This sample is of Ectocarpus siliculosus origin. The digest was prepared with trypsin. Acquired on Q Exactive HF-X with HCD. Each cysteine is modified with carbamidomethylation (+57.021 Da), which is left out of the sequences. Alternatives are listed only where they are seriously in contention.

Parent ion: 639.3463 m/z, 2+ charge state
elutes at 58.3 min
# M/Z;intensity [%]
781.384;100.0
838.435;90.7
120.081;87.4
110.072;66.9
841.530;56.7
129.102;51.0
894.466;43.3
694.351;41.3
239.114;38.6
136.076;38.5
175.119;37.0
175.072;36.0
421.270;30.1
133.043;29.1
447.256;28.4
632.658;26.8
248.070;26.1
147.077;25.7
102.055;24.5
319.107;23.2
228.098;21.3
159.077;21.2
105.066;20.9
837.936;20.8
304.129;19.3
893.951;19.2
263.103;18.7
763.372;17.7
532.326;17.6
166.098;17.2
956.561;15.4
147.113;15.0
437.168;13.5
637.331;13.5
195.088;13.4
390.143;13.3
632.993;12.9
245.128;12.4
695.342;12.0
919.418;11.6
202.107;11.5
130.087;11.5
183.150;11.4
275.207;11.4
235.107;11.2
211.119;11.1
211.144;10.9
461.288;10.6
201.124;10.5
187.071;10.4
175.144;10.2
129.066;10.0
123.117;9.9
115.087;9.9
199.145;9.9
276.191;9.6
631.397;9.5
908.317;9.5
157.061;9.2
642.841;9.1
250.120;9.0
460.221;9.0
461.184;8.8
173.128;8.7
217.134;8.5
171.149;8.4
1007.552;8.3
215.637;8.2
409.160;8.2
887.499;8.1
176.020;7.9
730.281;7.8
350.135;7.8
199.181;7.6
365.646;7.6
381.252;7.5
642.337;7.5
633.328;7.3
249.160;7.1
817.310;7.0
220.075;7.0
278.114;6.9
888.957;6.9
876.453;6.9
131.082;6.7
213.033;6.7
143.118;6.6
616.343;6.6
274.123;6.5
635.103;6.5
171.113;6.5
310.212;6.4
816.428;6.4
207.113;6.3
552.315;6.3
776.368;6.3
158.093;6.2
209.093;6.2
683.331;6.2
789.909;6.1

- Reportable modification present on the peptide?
  Negative.

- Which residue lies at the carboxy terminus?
  Lysine (K).

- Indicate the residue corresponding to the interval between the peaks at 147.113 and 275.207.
  A difference of 128.094 is observed; it matches lysine (K), residue mass 128.095.

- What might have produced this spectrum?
  SSFDPLVAWKK - confident, 99%

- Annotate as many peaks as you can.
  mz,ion
120.08,F immonium
129.10,y1-18
130.09,y1-17
147.08,a2
147.11,y1
157.06,b2-18
175.07,b2
275.21,y2
304.13,b3-18
310.21,internal PLV
350.14,internal SFD
381.25,internal PLVA
421.27,y7(2+)
437.17,b4
461.29,y3
532.33,y4
552.32,y9(2+)
631.40,y5
841.53,y7
956.56,y8

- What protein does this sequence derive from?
  Uncharacterized protein (Esi_0228_0036, D7FS75), residues 110 to 120.

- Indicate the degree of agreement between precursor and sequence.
  The theoretical value, m/z 639.3481, yields a relative error of -2.8 ppm.

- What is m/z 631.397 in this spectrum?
  The peak at m/z 631.397 is the ion y5, which here means the last 5 residues (VAWKK), charge 1+.

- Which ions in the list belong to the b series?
  b2 and b4.